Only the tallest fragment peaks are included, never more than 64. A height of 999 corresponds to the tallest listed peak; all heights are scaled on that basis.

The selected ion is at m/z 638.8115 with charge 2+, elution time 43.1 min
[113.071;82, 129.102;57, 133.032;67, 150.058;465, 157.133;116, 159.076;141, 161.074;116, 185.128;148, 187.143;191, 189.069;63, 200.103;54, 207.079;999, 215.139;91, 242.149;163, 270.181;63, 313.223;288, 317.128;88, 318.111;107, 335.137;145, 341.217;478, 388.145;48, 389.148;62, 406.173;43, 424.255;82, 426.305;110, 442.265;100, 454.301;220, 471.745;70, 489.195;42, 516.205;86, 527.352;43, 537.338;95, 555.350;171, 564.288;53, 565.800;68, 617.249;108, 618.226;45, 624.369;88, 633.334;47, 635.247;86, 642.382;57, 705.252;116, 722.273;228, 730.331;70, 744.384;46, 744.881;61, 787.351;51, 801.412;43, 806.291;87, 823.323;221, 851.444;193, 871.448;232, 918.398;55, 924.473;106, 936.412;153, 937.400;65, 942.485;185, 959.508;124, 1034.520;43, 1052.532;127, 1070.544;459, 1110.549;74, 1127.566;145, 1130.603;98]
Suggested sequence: AIGVLTSGGDAQGM
Confidence: 99%
Modifications: none
Molecular formula: C52H89N15O20S
Mass error: -3.5 ppm
Share of listed intensity explained: 77%
Precursor neutral mass: 1275.608 Da
Labelled peaks: y1 = 150.058, a2 = 157.133, b2 = 185.128, int LT-CO = 187.143, y2-H2O = 189.069, int AQ = 200.103, y2 = 207.079, int LT = 215.139, b3 = 242.149, int IGV = 270.181, a4 = 313.223, y3-H2O = 317.128, y3-NH3 = 318.111, y3 = 335.137, b4 = 341.217, y4-NH3 = 389.148, y4 = 406.173, a5 = 426.305, b5 = 454.301, a6 = 527.352, b6-H2O = 537.338, b6 = 555.350, b7-H2O = 624.369, y7 = 635.247, b7 = 642.382, y8-NH3 = 705.252, y8 = 722.273, y9-NH3 = 806.291, y9 = 823.323, b10 = 871.448, y10-H2O = 918.398, b11-H2O = 924.473, y10 = 936.412, b11 = 942.485, b12-H2O = 1052.532, b12 = 1070.544, b13-NH3 = 1110.549, b13 = 1127.566

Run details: The sample comes from Homo sapiens. Note that fragmentation was by HCD.